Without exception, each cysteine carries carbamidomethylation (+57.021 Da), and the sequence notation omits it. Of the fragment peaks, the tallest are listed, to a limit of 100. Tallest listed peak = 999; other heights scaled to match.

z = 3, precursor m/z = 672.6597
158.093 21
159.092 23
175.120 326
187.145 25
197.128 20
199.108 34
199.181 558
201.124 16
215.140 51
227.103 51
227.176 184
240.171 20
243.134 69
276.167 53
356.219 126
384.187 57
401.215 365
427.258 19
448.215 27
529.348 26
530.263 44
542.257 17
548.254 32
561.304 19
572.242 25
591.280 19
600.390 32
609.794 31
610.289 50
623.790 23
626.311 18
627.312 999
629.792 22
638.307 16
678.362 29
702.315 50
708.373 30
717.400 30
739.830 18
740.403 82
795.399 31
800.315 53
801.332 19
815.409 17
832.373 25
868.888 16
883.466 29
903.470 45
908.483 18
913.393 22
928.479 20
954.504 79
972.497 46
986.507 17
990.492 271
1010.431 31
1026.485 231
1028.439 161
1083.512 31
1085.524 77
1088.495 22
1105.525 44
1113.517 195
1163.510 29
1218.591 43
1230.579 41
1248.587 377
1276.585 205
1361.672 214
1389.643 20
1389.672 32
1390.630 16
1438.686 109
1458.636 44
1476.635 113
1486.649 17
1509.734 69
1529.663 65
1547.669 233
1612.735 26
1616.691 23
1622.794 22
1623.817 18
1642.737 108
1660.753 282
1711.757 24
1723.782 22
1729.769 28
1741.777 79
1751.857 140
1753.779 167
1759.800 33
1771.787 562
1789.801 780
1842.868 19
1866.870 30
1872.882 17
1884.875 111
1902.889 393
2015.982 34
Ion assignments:
- 175.120: y1
- 401.215: y3
- 530.263: y4
- 627.312: y5
- 740.403: y6
- 903.470: y7
- 990.492: y8
- 1105.525: y9
- 1218.591: y10
- 609.794: y10^2
- 1438.686: y12
- 1509.734: y13
- 1622.794: y14
- 1789.801: y15
- 1902.889: y16
- 227.176: b2
- 1026.485: b9
- 1113.517: b10
- 1276.585: b11
- 1389.672: b12
- 158.093: y1-NH3
- 384.187: y3-NH3
- 610.289: y5-NH3
- 972.497: y8-H2O
- 1088.495: y9-NH3
- 1771.787: y15-H2O
- 1884.875: y16-H2O
- 199.181: a2
- 1085.524: a10
- 1248.587: a11
- 1361.672: a12
- 2015.982: prec
- 199.108: internal PE-CO
- 227.103: internal PE
What it could be:
1) IIELAGYLDSYIPEPER, carrying a calcium ion in place of two protons (+37.947 Da) at an undetermined site (prob. 90%)
Neutral mass: 2014.957 Da

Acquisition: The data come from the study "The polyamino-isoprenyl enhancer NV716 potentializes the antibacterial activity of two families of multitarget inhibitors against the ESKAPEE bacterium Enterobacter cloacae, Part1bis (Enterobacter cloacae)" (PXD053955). This sample is of Enterobacter cloacae origin. Experimental condition: strain: ATCC 23355; material: cell lysate; extract: streptavidin enrichment of click-labelled proteins. Cleavage enzyme: trypsin. Tandem mass spectra were obtained on Q Exactive Plus. Peaks come from MaxQuant's processed lists, in which most multiply charged fragments are given as 1+.